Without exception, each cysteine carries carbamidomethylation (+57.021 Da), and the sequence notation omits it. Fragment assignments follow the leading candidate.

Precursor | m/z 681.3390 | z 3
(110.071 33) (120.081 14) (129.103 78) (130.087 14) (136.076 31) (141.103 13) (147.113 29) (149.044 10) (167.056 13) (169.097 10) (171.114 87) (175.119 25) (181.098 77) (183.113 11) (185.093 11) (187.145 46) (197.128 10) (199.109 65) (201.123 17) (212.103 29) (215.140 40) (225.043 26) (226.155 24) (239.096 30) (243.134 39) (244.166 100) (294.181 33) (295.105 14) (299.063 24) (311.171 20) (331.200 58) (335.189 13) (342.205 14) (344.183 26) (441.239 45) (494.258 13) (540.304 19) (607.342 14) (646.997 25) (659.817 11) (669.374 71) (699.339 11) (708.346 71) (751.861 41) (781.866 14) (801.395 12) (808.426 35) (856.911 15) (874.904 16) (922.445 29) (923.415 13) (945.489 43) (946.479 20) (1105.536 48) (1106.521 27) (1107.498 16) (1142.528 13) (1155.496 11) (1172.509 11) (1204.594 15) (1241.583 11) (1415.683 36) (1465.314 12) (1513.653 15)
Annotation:
immonium H: 110.071
y1-H2O: 129.103
y1-NH3: 130.087
immonium Y: 136.076
y1: 147.113
a2: 171.114
b2-H2O: 181.098
internal SP: 185.093
internal TL-CO: 187.145
internal TL-H2O: 197.128
b2: 199.109
internal PN: 212.103
internal TL: 215.140
y2-H2O: 226.155
internal LE: 243.134
y2: 244.166
b3-H2O: 294.181
internal PNV: 311.171
y3: 331.200
internal LEV: 342.205
internal TLE: 344.183
b4: 441.239
y4: 494.258
b5: 540.304
y5: 607.342
y11 2+: 659.817
y12-H2O 2+: 699.339
y12 2+: 708.346
y13 2+: 751.861
y14 2+: 801.395
y7: 808.426
y15-H2O 2+: 856.911
y16 2+: 922.445
y8: 945.489
y10: 1204.594
y12: 1415.683
ID: PTLEVSPNVCHSNIYSPK
Reliability: firm
PTMs: only the fixed ones; Chemical formula: C89H140N24O29S; Calculated mass: 2040.9939 Da; Precursor mass error: +0.6 ppm; Cleavages seen: 13 of 17; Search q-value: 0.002; Residues the ladder does not order: P1-T2, L3-E4, V9-C10, S12-N13

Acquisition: Species sampled: Homo sapiens. Recorded for this sample: material: BCL6 immunocomplex gel band; extract: BCL6 immunoprecipitation, in-gel trypsin digest; treatment: bait: BCL6. Proteins were proteolysed with trypsin. The mass spectrometer used was Orbitrap Fusion Lumos, with HCD as the fragmentation method.